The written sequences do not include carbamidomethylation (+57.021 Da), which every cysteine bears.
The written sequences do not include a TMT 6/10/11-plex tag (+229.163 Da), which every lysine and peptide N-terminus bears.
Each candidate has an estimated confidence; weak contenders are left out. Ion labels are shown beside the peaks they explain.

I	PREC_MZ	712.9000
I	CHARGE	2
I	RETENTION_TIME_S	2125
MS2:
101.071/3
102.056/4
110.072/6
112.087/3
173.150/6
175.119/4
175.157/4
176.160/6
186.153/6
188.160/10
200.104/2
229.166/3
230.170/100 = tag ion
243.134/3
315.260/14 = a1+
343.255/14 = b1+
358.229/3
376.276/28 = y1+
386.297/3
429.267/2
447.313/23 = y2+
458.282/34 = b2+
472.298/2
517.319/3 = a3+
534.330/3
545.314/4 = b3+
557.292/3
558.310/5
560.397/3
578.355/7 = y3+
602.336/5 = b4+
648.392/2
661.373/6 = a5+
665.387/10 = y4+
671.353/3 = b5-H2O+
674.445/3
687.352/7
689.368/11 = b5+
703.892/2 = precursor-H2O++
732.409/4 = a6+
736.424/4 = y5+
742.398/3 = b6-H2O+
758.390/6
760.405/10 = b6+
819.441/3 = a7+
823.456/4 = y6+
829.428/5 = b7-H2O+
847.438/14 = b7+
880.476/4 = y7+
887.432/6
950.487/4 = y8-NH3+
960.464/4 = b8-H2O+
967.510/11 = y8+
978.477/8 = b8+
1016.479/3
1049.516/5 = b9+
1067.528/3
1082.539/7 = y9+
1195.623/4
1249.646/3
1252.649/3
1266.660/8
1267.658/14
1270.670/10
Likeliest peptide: LDSGSASMAK
Certainty: confident
Elemental formula: C54[13C]8H107N13[15N]2O20S
Theoretical neutral mass: 1423.7747 Da
Precursor mass error: +7.6 ppm
Explained intensity: 70%
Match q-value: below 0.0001
Protein: Long-chain specific acyl-CoA dehydrogenase, mitochondrial (Acadl, P51174)
Residues: 360-369

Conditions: Species: Mus musculus. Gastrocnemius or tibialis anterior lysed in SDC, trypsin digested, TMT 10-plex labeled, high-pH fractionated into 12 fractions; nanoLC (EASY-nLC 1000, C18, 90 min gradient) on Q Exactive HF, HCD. Sample conditions: material: skeletal muscle. Digestion protease: trypsin. Instrument | Q Exactive HF.